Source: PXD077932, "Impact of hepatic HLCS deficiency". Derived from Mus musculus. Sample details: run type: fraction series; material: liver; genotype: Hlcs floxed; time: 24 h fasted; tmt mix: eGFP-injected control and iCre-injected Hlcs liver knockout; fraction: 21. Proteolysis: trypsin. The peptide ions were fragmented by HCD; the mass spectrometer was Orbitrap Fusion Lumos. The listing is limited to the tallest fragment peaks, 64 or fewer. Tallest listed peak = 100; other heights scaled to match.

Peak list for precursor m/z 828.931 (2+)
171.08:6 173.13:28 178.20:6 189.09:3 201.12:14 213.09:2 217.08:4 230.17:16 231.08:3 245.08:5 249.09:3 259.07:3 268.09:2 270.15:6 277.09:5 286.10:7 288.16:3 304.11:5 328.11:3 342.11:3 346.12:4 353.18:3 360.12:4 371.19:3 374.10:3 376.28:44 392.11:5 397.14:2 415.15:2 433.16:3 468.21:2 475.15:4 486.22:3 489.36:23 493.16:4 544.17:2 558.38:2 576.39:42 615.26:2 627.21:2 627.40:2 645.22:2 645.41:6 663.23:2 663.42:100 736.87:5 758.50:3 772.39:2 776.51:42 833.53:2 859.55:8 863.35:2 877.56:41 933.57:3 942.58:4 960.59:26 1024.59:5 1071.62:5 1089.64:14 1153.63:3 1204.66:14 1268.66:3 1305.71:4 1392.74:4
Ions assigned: 376.28 y1 +K[TMT6plex], 489.36 y2 +L, 576.39 y3 +S, 663.42 y4 +S, 776.51 y5 +L, 877.56 y6 +T, 1024.59 y7 +M[Oxidation], 1153.63 y8 +E, 1268.66 y9 +D, 201.12 b2 +SL, 288.16 b3 +S, 558.38 y3-H2O, 645.41 y4-H2O, 758.50 y5-H2O, 859.55 y6-H2O, 960.59 y7-CH4SO, 1089.64 y8-CH4SO, 1204.66 y9-CH4SO, 1305.71 y10-CH4SO, 1392.74 y11-CH4SO, 270.15 b3-H2O, 371.19 b4-H2O, 486.22 b5-H2O, 615.26 b6-H2O, 863.35 b8-H2O, 173.13 a2, 171.08 int. ST-H2O, 189.09 int. ST, 217.08 int. TD, 231.08 int. M[Oxidation]T-H2O, 245.08 int. DE, 249.09 int. M[Oxidation]T, 259.07 int. EM[Oxidation]-H2O, 277.09 int. EM[Oxidation], 286.10 int. STD-H2O, 304.11 int. STD, 328.11 int. TDE-H2O, 346.12 int. TDE, 374.10 int. DEM[Oxidation]-H2O, 392.11 int. DEM[Oxidation], 433.16 int. STDE, 493.16 int. TDEM[Oxidation], 230.17 intact tag
Match: SLSTDEM[Oxidation]TLSSLK[TMT6plex]
Conf.: near certain
Formula: C66[13C]4H122N15[15N]O27S
Backbone bonds with an ion: 11 of 12
From protein: Dihydropyrimidine dehydrogenase [NADP(+)] (Dpyd, Q8CHR6)
Location: 260-272
Protein's organism: Mus musculus
Precursor neutral mass: 1655.847 Da